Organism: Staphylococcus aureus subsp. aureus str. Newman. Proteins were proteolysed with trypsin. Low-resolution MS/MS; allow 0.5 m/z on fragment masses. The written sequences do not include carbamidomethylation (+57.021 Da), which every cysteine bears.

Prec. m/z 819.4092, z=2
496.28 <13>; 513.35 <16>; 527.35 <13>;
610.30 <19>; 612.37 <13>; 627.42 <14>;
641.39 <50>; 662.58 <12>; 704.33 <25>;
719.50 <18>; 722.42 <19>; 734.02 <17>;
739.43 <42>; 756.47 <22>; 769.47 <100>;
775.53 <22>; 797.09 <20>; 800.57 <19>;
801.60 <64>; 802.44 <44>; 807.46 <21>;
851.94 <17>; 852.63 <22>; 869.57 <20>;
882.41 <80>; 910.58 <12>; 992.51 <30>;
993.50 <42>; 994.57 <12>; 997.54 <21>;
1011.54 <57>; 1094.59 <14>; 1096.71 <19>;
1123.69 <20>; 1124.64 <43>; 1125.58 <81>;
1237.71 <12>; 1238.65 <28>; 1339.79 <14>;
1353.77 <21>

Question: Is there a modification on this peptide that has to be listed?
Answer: Yes, report a heavy SILAC label on R14.

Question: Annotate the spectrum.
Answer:
496.28 → b5-NH3
513.35 → b5
527.35 → y4
610.30 → b6-NH3
627.42 → b6
641.39 → y5
734.02 → y12 2+
756.47 → b7
769.47 → y6
869.57 → b8
882.41 → y7
997.54 → b9
1011.54 → y8
1094.59 → b10-NH3
1125.58 → y9
1238.65 → y10
1339.79 → b12
1353.77 → y11

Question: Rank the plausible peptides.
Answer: GNIDLNEIQNDLNR(+10.01)
Confidence: confident
Could also be: none found